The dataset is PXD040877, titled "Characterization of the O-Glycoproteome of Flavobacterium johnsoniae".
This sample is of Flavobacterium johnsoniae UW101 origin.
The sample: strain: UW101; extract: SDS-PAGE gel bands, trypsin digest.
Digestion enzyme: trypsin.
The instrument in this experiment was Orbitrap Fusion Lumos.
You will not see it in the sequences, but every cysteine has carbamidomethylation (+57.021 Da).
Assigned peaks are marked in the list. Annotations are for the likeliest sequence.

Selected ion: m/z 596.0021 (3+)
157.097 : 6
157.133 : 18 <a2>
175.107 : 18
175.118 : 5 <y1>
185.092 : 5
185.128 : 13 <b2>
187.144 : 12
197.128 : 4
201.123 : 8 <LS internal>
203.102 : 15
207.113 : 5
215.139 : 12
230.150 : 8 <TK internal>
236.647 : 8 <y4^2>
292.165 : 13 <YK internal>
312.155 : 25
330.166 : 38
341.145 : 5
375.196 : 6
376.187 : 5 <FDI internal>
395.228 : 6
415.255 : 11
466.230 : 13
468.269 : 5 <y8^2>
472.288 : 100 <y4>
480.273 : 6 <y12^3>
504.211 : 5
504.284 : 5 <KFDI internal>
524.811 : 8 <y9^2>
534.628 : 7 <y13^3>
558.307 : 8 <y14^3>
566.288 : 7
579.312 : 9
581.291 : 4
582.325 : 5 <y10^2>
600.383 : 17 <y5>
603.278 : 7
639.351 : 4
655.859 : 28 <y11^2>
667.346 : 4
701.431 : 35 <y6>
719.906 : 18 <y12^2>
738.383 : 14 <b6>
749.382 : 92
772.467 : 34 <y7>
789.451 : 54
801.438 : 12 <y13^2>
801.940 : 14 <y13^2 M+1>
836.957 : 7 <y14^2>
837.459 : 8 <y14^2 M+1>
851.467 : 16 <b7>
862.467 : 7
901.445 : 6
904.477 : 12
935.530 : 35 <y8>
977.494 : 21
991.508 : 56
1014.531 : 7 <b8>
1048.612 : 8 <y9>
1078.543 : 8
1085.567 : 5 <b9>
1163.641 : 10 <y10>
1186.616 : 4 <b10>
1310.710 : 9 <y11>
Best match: LAYKFDIYATKPLSR, very strong
Theoretical neutral mass: 1784.9825 Da; Cleavages seen: 12 of 14; Protein's organism: Flavobacterium johnsoniae
Likely interfering peptide: LTDIPAGDYVK, 2+, precursor 596.32. Ions: 215.14 b2, 330.17 b3, 581.29 y5, 749.38 y7, 862.47 y8, 977.49 y9, 1078.54 y10